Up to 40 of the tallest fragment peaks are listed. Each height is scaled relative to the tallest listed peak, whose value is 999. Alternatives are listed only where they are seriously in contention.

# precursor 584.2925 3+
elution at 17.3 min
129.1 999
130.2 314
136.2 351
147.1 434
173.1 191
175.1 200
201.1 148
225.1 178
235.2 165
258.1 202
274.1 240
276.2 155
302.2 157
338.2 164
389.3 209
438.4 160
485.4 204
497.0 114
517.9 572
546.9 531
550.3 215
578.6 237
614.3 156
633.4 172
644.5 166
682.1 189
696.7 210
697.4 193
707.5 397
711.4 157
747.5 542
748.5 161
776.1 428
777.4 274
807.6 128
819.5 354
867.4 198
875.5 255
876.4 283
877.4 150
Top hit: LSHFEYVKNEDLEK - near certain, 99%
Precursor mass error: -1.0 ppm | Species: Homo sapiens | Neutral mass: 1749.856 Da | Residues whose order the peaks leave open: E10-D11
Labelled peaks: y_1-18 at 129.1, immonium Y at 136.2, y_1 at 147.1, a_2 at 173.1, b_2 at 201.1, y_2-18 at 258.1, y_2 at 276.2, b_3 at 338.2, y_3 at 389.3, y_7^2+ at 438.4, b_4 at 485.4, y_12^3+ at 517.9, y_13^3+ at 546.9, precursor-18^3+ at 578.6, b_5 at 614.3, y_5 at 633.4, b_11^2+ at 682.1, y_11^2+ at 707.5, y_6 at 747.5, y_6 iso1 at 748.5, y_12^2+ at 776.1, b_6 at 777.4, y_13^2+ at 819.5, y_7 at 875.5, b_7 at 876.4, b_7 iso1 at 877.4

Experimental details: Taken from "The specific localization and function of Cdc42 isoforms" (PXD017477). Species of origin: Homo sapiens. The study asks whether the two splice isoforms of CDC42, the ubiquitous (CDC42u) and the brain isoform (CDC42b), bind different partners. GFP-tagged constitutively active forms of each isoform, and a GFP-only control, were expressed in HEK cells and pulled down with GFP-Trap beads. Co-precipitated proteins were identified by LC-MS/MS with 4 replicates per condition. Experimental condition: strain: HEK; material: cell lysate; extract: GFP-Trap immunoprecipitation, on-bead trypsin/LysC digest; time: 2 days after transfection. The proteins had been digested by trypsin. Peptides were fragmented with HCD and the spectra were recorded on Orbitrap Fusion. Expect fragment mass errors of up to 0.5 m/z.